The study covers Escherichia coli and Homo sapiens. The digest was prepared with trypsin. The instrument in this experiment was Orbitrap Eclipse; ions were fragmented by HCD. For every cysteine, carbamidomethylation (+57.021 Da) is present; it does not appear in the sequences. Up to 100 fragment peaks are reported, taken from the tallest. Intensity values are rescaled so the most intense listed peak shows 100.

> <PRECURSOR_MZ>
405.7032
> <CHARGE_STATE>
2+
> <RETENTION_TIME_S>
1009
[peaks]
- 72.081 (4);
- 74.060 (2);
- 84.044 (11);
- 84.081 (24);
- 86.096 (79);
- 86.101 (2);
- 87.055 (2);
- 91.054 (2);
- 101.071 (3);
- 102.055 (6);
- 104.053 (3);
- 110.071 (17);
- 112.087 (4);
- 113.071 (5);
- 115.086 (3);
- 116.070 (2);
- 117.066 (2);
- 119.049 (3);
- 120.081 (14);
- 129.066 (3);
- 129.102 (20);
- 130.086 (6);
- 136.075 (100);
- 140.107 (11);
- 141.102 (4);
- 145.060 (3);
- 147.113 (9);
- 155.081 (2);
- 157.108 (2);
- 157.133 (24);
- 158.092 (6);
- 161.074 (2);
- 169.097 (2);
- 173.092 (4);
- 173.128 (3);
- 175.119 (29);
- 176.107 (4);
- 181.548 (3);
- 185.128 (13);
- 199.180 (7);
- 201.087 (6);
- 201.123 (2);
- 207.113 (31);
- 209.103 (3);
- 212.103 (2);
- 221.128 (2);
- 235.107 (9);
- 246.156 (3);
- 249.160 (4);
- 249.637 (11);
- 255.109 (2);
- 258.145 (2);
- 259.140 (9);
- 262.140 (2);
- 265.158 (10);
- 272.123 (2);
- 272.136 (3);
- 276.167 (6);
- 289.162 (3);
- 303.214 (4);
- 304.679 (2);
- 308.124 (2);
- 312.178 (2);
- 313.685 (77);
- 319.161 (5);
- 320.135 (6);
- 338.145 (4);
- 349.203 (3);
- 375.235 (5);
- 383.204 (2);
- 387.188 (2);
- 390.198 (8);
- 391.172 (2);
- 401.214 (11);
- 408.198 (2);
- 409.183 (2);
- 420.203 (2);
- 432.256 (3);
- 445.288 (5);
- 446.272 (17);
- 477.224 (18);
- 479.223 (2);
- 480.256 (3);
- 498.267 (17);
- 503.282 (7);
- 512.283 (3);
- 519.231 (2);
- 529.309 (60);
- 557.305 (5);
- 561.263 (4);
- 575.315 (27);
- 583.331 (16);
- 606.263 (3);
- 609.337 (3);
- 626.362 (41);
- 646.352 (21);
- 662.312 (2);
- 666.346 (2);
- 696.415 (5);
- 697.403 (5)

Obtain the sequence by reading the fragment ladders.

Neutral precursor mass: 809.392 Da, from m/z 405.7032 at charge 2+.

y ladder from the C-terminus, baseline water + proton = 19.018:
y1 147.113: +128.095 = K
y2 262.140: +115.027 = D
y3 319.161: +57.021 = G
y4 390.198: +71.037 = A
y5 503.282: +113.084 = L/I
y6 666.346: +163.064 = Y
Subtracting the last y ion from MH+: 144.05 = a gap consistent with G + S

b ladder from the N-terminus, baseline proton = 1.007:
b2 145.060: +144.053 = a gap consistent with G + S
b3 308.124: +163.064 = Y

Result: <144.053>YLAGDK, incomplete where a mass is shown. Each L may be isoleucine.

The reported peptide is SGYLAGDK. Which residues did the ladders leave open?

144.053 Da is SG, whose residues add up to 144.053.
The peptide's calculated mass is 809.392 Da.

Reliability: 99%
Assignments: 136.08 is imm Y; 86.10 is imm L/I; 84.08 is imm K-NH3; 129.10 is y1-H2O; 147.11 is y1; 390.20 is y4; 503.28 is y5; 130.09 is y1-NH3; 319.16 is y3; 145.06 is b2; 666.35 is y6; 117.07 is a2; 262.14 is y2; 308.12 is b3
Looks chimeric with: EAHAQSIGMNR [z=3] - 175.12 is y1; 201.09 is b2; 289.16 is y2; 338.15 is b3; 409.18 is b4; 420.20 is y3; 477.22 is y4